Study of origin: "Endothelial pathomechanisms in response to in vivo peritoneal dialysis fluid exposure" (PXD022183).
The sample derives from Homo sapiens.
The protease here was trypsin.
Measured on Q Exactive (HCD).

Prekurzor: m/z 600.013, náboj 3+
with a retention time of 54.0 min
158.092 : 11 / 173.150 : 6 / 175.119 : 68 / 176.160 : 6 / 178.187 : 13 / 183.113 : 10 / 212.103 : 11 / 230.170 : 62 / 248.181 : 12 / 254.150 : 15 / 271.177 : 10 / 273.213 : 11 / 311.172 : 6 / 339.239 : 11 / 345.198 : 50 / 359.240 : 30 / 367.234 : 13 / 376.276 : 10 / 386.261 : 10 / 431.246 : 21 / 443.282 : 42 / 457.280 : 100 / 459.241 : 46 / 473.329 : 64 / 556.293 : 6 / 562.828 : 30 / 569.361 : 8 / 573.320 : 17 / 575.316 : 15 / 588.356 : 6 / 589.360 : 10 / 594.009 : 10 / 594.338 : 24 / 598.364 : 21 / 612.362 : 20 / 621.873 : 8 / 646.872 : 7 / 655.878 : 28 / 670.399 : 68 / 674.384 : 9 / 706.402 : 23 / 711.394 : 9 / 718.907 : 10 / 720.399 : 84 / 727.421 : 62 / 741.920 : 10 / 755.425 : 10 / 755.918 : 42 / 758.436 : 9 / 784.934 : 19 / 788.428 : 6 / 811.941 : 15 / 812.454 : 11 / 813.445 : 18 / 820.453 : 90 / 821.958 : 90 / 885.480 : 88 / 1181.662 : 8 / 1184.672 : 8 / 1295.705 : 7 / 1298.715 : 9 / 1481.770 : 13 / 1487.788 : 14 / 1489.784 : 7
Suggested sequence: [+229.1629]-DNPK[+229.1629]PNVSEALR
P(correct): 99%
Explained intensity: 61%
Bond coverage: 11 of 11
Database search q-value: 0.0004
From protein: Alpha-ketoglutarate dehydrogenase component 4 (KGD4, P82909)
Fragment ions:
- y1-NH3, 158.092
- y1, 175.119
- int NP, 212.103
- whole tag, 230.170
- y2-NH3, 271.177
- int PNV, 311.172
- b1, 345.198
- y3, 359.240
- a2, 431.246
- b4^2, 457.280
- b2, 459.241
- b3, 556.293
- b6^2, 562.828
- int NPK[+229.1629], 569.361
- y5, 575.316
- precursor-H2O^3, 594.009
- precursor-NH3^3, 594.338
- b7^2, 612.362
- y9^2, 621.873
- b8-H2O^2, 646.872
- b8^2, 655.878
- y10^2, 670.399
- y6, 674.384
- b9-H2O^2, 711.394
- y11-NH3^2, 718.907
- b9^2, 720.399
- y11^2, 727.421
- b10^2, 755.918
- y7, 788.428
- b11^2, 812.454
- y8, 885.480